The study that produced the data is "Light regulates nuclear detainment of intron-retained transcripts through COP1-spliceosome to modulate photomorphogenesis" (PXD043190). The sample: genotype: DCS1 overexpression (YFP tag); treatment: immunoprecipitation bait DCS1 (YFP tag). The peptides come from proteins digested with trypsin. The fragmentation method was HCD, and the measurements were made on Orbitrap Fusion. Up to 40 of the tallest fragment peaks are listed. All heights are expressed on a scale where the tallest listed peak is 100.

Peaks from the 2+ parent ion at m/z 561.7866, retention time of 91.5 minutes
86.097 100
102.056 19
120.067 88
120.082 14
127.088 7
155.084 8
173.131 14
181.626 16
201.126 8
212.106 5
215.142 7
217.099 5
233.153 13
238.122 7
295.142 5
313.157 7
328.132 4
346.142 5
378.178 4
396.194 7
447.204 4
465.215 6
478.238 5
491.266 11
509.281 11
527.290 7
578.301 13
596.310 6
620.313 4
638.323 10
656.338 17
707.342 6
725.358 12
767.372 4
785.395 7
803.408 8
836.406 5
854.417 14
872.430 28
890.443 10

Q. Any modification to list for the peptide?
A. No, there is none to report.

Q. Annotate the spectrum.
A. 86.097 (immonium L/I) | 120.067 (y1) | 872.430 (b9-H2O) | 102.056 (y1-H2O) | 656.338 (b7) | 173.131 (int. SI-CO) | 120.082 (immonium F) | 233.153 (y2) | 509.281 (b6-H2O) | 638.323 (b7-H2O) | 890.443 (b9) | 155.084 (b2) | 803.408 (b8) | 201.126 (int. SI) | 396.194 (b5-H2O) | 527.290 (b6) | 215.142 (y2-H2O) | 127.088 (a2) | 785.395 (b8-H2O) | 313.157 (b4) | 596.310 (y5) | 295.142 (b4-H2O) | 212.106 (b3)

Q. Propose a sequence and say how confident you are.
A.
#1 GPGTTIEFSIT - confident

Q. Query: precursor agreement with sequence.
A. The mass error is -1.6 ppm, as the calculated m/z is 561.7875.